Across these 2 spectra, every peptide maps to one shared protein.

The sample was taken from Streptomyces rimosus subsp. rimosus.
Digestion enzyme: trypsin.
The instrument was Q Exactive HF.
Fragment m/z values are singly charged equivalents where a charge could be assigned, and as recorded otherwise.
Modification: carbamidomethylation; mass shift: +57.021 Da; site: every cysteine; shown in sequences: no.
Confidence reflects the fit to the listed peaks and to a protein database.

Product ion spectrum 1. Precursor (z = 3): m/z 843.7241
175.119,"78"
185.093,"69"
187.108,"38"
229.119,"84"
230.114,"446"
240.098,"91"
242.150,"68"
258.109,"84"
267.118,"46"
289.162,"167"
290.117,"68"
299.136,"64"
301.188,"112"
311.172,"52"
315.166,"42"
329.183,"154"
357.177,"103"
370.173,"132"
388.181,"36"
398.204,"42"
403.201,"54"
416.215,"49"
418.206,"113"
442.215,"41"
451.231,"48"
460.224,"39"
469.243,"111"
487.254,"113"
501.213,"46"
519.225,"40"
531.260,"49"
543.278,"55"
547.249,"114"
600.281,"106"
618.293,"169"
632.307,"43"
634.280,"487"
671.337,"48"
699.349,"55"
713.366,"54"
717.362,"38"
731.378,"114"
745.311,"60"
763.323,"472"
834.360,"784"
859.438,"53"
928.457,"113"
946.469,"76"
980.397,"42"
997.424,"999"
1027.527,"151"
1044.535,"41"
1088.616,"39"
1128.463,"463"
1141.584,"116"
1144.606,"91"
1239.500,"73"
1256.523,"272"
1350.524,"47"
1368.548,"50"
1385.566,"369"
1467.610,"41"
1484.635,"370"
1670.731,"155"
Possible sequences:
#1 SAAVSAMIQSVVEQMYAESEENR [very strong, 99%]
Fragment assignments:
175.119: y1
289.162: y2
418.206: y3
547.249: y4
634.280: y5
763.323: y6
834.360: y7
997.424: y8
1128.463: y9
1256.523: y10
1385.566: y11
1484.635: y12
1670.731: y14
230.114: b3
329.183: b4
416.215: b5
487.254: b6
618.293: b7
731.378: b8
859.438: b9
946.469: b10
1144.606: b12
745.311: y6-18
980.397: y8-17
1239.500: y10-17
1368.548: y11-17
1467.610: y12-17
311.172: b4-18
398.204: b5-18
469.243: b6-18
600.281: b7-18
713.366: b8-18
928.457: b10-18
1027.527: b11-18
301.188: a4
187.108: int. VS
229.119: int. VE
240.098: int. EQ-18
242.150: int. IQ
258.109: int. EQ
290.117: int. SAM
315.166: int. QSV
357.177: int. VEQ
403.201: int. SAMI
460.224: int. MIQS

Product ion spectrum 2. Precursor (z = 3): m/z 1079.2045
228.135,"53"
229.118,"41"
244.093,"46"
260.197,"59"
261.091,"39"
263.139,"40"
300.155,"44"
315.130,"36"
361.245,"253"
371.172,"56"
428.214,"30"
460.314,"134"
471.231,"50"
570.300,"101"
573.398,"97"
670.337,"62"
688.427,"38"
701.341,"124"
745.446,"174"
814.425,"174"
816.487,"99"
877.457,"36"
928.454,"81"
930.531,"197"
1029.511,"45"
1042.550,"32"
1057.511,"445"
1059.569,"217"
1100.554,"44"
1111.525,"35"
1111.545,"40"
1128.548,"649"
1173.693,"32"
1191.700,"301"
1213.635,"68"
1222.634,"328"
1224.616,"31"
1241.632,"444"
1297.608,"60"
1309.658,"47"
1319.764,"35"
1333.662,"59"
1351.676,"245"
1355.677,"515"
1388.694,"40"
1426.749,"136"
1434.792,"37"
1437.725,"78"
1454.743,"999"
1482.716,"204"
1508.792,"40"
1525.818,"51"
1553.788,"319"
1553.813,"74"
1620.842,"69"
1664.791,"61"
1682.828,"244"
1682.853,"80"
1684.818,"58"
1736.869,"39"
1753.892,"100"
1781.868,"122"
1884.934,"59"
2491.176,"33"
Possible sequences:
#1 RGQEVMLNEALNVVEAMEYENAGDIVTLK [very strong, 99%]
Fragment assignments:
260.197: y2
361.245: y3
460.314: y4
573.398: y5
688.427: y6
745.446: y7
816.487: y8
930.531: y9
1059.569: y10
1222.634: y11
1351.676: y12
1482.716: y13
1781.868: y16
1333.662: y24^2
471.231: b4
570.300: b5
701.341: b6
814.425: b7
1057.511: b9
1128.548: b10
1241.632: b11
1355.677: b12
1454.743: b13
1553.813: b14
1682.853: b15
1753.892: b16
877.457: b16^2
1884.934: b17
2491.176: b22
1042.550: y10-17
1664.791: y15-18
1111.525: b10-17
1224.616: b11-17
1437.725: b13-17
1736.869: b16-17
1029.511: a9
1100.554: a10
1213.635: a11
1426.749: a13
1525.818: a14
228.135: int. LN
229.118: int. EV
244.093: int. NE
261.091: int. ME
300.155: int. VEA
315.130: int. GQE
428.214: int. LNEA

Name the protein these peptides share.
AAA ATPase forming ring-shaped complexes (arc, A0ABY3ZAC1).

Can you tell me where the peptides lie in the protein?
RGQEVMLNEALNVVEAMEYENAGDIVTLK (134-162), SAAVSAMIQSVVEQMYAESEENR (450-472).

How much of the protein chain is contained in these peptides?
The sequence coverage is 52 of 588 residues, equal to 9%.